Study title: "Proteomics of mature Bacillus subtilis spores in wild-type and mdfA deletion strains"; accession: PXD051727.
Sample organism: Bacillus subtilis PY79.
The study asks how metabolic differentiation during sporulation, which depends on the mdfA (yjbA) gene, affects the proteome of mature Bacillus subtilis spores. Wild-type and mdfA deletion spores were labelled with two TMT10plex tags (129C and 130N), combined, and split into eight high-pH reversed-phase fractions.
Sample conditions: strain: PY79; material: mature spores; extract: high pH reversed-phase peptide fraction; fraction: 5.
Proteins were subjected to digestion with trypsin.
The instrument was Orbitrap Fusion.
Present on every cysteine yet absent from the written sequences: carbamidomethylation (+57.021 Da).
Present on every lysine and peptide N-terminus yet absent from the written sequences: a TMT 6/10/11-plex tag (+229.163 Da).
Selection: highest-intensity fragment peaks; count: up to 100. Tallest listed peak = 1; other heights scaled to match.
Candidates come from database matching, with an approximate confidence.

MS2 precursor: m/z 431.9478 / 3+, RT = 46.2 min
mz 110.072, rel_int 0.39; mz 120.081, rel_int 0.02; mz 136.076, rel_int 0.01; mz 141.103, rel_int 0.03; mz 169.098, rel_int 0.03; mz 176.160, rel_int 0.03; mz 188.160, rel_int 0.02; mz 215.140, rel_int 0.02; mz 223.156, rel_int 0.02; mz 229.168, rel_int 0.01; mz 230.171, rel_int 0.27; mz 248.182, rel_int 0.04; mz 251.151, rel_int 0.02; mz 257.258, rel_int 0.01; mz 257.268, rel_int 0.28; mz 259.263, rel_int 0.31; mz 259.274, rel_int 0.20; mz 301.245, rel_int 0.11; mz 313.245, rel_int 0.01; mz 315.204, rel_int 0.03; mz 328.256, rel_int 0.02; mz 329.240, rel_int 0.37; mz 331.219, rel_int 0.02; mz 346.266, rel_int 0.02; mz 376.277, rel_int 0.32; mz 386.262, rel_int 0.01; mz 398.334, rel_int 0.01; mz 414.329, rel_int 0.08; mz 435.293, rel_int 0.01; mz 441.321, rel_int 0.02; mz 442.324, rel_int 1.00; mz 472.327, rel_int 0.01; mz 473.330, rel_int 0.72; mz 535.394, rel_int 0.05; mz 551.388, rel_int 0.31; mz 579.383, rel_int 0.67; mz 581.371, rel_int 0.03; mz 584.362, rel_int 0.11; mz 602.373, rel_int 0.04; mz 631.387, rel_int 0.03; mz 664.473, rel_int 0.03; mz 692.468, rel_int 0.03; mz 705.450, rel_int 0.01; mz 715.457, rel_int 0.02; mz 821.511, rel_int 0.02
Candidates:
* VLHLEPK (very strong)
Modifications: only the fixed ones | Elemental formula: C55[13C]8H106N12[15N]2O14 | Calculated monoisotopic mass: 1292.8222 Da | Matched intensity: 78% | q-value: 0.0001 | Protein: RNA 2',3'-cyclic phosphodiesterase (ytlP, O34570) | Precursor neutral mass: 1292.822 Da | Order taken from the database: none
Fragment annotation: 110.072 = imm. H, 223.156 = internal LH-CO, 230.171 = intact tag, 251.151 = internal LH, 301.245 = a1+, 329.240 = b1+, 376.277 = y1+, 414.329 = a2+, 442.324 = b2+, 473.330 = y2+, 551.388 = a3+, 579.383 = b3+, 584.362 = y3-H2O+, 602.373 = y3+, 664.473 = a4+, 692.468 = b4+, 715.457 = y4+, 821.511 = b5+